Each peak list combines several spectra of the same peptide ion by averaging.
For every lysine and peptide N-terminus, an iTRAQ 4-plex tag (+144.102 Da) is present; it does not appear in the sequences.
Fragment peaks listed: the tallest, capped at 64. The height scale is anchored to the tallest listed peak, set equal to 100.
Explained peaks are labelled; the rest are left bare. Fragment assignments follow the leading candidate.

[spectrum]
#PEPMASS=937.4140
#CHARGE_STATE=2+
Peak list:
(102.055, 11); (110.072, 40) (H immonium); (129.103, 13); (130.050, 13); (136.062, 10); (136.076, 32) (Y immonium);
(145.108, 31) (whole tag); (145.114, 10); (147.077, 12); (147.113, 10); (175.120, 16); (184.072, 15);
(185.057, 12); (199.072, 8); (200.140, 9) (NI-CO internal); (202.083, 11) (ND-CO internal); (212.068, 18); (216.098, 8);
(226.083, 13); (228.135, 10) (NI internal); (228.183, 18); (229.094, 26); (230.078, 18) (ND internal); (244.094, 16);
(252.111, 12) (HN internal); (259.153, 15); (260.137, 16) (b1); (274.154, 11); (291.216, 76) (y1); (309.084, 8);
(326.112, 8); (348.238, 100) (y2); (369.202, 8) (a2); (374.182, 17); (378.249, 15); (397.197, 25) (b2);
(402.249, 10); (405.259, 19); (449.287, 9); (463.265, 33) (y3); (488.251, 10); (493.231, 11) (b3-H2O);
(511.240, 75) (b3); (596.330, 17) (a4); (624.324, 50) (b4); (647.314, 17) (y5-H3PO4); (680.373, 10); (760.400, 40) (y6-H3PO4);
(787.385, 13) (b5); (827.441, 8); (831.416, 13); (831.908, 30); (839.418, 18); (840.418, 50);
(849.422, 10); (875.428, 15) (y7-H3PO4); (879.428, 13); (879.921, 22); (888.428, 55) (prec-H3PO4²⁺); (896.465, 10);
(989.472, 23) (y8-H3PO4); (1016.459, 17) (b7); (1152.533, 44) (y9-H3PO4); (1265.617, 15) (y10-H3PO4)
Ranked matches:
  DHNIYNDLS(ph)DDGK (near certain)
Formula: C70[13C]6H117N20[15N]2O31P
Explained intensity: 60%

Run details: Sample organism: Plasmodium falciparum. Precursor fragmentation: HCD.